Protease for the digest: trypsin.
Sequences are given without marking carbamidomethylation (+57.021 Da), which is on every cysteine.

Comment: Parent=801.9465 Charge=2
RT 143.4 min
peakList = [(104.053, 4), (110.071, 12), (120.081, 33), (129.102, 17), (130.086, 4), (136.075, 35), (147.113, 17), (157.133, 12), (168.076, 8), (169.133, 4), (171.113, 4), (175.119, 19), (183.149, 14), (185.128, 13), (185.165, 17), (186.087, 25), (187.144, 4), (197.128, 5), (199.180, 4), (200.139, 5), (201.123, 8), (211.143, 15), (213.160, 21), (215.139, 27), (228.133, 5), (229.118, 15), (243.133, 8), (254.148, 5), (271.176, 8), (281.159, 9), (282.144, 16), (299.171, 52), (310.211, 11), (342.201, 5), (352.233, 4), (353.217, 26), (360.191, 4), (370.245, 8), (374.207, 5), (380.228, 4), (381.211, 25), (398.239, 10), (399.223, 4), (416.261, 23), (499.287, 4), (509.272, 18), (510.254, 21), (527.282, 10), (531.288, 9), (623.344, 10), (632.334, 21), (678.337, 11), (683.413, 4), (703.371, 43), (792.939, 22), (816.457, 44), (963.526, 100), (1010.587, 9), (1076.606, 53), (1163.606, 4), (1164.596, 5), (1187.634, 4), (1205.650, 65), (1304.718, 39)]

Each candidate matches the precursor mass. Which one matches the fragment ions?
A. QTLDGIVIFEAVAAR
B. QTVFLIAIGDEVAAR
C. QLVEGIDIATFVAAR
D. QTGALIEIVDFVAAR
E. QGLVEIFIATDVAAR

E
b and y ions matched in the spectrum: 3 for A, 3 for B, 6 for C, 3 for D and 15 for E.

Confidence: high, 99%
Fragment annotation:
963.53,y9
1205.65,y11
1076.61,y10
299.17,b3
816.46,y8
703.37,y7
1304.72,y12
120.08,imm. F
215.14,int. EI-CO
381.21,b4-NH3
186.09,b2
416.26,y4
792.94,prec-H2O^2+
632.33,y6
510.25,b5-NH3
213.16,int. LV
175.12,y1
509.27,b5-H2O
185.17,int. LV-CO
282.14,b3-NH3
229.12,int. VE
185.13,int. IA
157.13,int. IA-CO
527.28,b5
623.34,b6-NH3
398.24,b4
281.16,b3-H2O
531.29,y5
168.08,b2-H2O
243.13,int. EI
271.18,a3
201.12,int. VE-CO
370.25,a4
342.20,int. LVE
171.11,int. GL
399.22,int. GLVE
380.23,b4-H2O
1187.63,b11
499.29,a5